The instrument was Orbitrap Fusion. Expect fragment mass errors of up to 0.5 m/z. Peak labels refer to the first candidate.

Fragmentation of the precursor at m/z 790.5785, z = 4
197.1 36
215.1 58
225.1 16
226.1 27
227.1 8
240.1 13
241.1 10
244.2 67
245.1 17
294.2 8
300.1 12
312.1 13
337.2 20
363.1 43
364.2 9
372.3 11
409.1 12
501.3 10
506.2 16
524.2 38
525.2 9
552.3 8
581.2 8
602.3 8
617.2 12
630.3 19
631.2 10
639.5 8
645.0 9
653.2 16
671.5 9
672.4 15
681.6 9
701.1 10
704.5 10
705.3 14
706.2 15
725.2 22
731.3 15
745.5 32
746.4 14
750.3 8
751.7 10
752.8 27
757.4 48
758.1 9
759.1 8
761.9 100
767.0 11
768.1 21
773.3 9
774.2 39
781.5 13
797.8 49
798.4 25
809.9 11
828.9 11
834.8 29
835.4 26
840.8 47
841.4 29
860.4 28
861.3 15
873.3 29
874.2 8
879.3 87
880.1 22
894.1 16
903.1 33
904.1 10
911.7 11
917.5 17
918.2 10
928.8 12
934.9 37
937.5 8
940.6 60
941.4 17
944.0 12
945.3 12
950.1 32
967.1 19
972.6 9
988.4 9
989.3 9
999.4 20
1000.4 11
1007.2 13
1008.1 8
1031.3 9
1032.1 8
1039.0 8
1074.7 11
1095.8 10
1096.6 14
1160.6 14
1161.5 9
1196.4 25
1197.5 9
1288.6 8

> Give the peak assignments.
244.2  y2+
372.3  y3+
501.3  y4+
630.3  y5+
745.5  y6+
860.4  y7+
988.4  y8+
809.9  y13++
903.1  y15++
1160.6  y19++
774.2  y19+++
797.8  y20+++
840.8  y21+++
879.3  y22+++
835.4  b14++
225.1  b2-H2O+
312.1  b3-H3PO4+
215.1  a2+
631.2  y5+ isotope
746.4  y6+ isotope
861.3  y7+ isotope

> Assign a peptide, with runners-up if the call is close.
#1 EIS[+79.9663]DDEAEEEKGEKEEEDKDDEEKPK (0.99)

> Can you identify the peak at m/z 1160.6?
The annotation at m/z 1160.6 is y19++, which stands for the last 19 residues (EEEKGEKEEEDKDDEEKPK), charge 2+.

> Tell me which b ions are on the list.
b14.

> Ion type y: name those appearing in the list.
y2, y3, y4, y5, y6, y7, y8, y13, y15, y19, y20, y21 and y22.